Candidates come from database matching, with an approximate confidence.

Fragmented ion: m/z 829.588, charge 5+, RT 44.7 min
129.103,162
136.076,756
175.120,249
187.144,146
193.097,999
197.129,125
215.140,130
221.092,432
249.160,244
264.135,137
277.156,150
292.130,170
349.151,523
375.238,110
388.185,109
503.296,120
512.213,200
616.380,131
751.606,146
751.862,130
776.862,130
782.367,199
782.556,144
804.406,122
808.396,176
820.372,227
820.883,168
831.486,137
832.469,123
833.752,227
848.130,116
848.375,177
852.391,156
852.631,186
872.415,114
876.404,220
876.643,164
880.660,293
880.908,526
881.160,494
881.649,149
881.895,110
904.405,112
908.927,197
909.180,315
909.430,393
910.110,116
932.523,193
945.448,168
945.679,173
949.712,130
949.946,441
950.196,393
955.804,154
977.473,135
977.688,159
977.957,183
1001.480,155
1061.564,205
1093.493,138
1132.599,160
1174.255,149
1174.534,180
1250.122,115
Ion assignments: 136.076 imm(Y); 175.120 y(1); 193.097 a(2); 221.092 b(2); 349.151 b(3); 375.238 y(3); 503.296 y(4); 512.213 b(4); 616.380 y(5); 833.752 y(20)+++; 910.110 y(23)+++; 932.523 y(8); 955.804 y(24)+++; 1001.480 y(25)+++; 1061.564 y(9); 1132.599 y(10); 1250.122 y(20)++
Putative peptide: GYQYILEC[Carbamidomethyl]DHHGGDYKHWREWGSHAQ[Deamidated]TSQIQSIR 85%
Modified residues: carbamidomethylation on C8 and deamidation on Q26
Chemical formula: C182H259N55O56S
Theoretical neutral mass: 4142.8830 Da
Intensity explained: 35%
Backbone bonds with an ion: 14 of 33
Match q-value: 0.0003
From protein: Beta-crystallin A3 (CRYBA1, P05813)
Residues: 178-211
Protein's organism: Homo sapiens

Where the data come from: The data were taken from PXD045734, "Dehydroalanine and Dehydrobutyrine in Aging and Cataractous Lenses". Sample organism: Homo sapiens. Recorded for this sample: material: lens fiber cells; extract: urea-insoluble fraction; lens region: outer nucleus. The protease here was trypsin. Note that the data were acquired on Q Exactive with HCD fragmentation.